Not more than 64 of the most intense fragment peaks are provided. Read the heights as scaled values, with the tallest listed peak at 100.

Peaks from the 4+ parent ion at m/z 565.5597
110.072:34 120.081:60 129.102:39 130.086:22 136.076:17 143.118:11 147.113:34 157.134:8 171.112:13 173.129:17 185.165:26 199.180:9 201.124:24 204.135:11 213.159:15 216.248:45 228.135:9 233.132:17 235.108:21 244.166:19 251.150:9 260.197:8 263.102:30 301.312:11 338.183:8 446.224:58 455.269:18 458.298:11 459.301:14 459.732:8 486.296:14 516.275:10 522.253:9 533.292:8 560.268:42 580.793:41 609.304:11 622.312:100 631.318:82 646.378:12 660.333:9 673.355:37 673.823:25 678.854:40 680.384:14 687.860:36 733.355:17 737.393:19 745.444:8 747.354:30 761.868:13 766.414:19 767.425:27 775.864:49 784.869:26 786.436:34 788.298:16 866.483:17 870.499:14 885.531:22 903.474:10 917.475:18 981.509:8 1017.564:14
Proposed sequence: SLHHRGETLETLVLLNPSDK (high)
Molecular formula: C98H163N29O32
Calculated mass: 2258.2019 Da
Precursor error: +3.4 ppm
Intensity explained: 50%
Backbone bonds with an ion: 12 of 19
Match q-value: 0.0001
Protein match: Microtubule-associated protein 1S (Map1s, Q8C052)
Taxon: Mus musculus
Precursor neutral mass: 2258.210 Da
Peak identities: 147.11 -> y1 +K, 446.22 -> y4 +PSD, 560.27 -> y5 +N, 673.36 -> y6 +L, 786.44 -> y7 +L, 201.12 -> b2 +SL, 338.18 -> b3 +H, 459.73 -> b8(2+), 516.28 -> b9(2+) +L, 580.79 -> b10(2+) +E, 631.32 -> b11(2+) +T, 687.86 -> b12(2+) +L, 737.39 -> b13(2+) +V, 129.10 -> y1-H2O, 130.09 -> y1-NH3, 622.31 -> b11-H2O(2+), 678.85 -> b12-H2O(2+), 173.13 -> a2, 185.17 -> internal-LV-CO, 213.16 -> internal-LV, 228.14 -> internal-LN, 251.15 -> internal-LH, 110.07 -> immonium H

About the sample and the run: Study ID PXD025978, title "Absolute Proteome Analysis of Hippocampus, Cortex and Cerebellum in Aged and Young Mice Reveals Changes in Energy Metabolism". Sample source (organism): Mus musculus. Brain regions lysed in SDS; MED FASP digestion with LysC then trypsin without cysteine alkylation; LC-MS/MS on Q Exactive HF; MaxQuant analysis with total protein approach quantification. Conditions of this sample: strain: C57BL/10J; extract: SDS lysate, MED FASP LysC and trypsin digest. Proteins were cut into peptides with trypsin. The instrument in this experiment was Q Exactive HF; ions were fragmented by HCD.